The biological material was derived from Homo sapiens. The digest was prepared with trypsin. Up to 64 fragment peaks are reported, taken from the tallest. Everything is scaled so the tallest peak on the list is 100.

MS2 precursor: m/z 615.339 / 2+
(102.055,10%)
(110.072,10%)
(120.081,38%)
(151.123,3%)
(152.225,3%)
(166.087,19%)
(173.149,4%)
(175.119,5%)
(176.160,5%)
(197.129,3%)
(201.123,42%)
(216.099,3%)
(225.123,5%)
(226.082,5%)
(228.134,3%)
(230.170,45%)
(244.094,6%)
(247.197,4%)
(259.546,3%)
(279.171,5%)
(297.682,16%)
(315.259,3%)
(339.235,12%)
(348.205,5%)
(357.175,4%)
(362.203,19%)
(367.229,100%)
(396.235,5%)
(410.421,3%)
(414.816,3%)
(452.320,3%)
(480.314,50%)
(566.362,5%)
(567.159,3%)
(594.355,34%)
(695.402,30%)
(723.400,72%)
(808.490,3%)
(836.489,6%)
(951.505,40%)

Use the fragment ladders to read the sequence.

The precursor is at m/z 615.339, its charge is 2+, and its neutral mass is 1228.663 Da.

b ions: N-terminus first, starting mass one proton (1.007):
b1 367.229: +366.222 = H with the terminal +229.16
b2 480.314: +113.085 = L/I
b3 594.355: +114.041 = N
b4 723.400: +129.045 = E
b5 836.489: +113.089 = L/I
b6 951.505: +115.016 = D
Taking water and the last b ion from MH+ leaves 260.16 = a gap that fits F + L/I (order open)

Combined: (tmt)-HLNELD[gap 260.16]. These steps give only the mass of each gap. I and L are not distinguished.

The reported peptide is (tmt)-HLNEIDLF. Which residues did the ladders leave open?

The gap of 260.16 is LF, calculated 260.152.
Whole peptide: calculated 1228.665 Da, measured 1228.663.

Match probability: 99%
Assignments: E immonium = 102.055; H immonium = 110.072; F immonium = 120.081; y1 = 166.087; int NE-CO = 216.099; int NE-H2O = 226.082; int LN = 228.134; intact tag = 230.170; int NE = 244.094; y2 = 279.171; a1 = 339.235; int LNE = 357.175; b4^2 = 362.203; b1 = 367.229; a2 = 452.320; b2 = 480.314; a3 = 566.362; b3 = 594.355; a4 = 695.402; b4 = 723.400; a5 = 808.490; b5 = 836.489; b6 = 951.505